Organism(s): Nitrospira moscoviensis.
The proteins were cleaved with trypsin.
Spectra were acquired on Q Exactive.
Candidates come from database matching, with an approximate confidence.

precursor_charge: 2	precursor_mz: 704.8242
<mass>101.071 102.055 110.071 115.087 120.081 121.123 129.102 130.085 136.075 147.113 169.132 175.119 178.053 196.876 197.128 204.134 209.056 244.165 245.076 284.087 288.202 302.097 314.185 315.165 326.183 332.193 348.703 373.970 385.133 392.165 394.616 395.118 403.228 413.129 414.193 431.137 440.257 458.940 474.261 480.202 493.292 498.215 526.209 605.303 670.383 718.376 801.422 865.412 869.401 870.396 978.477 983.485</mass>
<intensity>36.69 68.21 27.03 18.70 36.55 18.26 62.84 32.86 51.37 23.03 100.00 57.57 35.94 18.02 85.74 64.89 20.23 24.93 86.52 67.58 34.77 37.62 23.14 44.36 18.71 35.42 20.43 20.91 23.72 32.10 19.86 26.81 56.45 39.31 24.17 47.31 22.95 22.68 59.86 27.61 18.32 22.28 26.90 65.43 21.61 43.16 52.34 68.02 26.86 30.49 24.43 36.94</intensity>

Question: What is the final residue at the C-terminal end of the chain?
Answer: Lysine, symbol K.

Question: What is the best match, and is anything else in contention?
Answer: EGDEIM[+15.9949]LMAAQGK [high, 99%]

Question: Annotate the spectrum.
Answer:
101.071,immonium Q
102.055,a1
129.102,y1-H2O
130.085,y1-NH3
147.113,y1
204.134,y2
284.087,b3-H2O
302.097,b3
315.165,y3-NH3
332.193,y3
392.165,int. M[+15.9949]LM
403.228,y4
413.129,b4-H2O
431.137,b4
474.261,y5
526.209,b5-H2O
605.303,y6
718.376,y7
801.422,y8-CH4SO
865.412,y8

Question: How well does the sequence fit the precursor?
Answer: The m/z calculates to 704.8260, so the error is -2.5 ppm.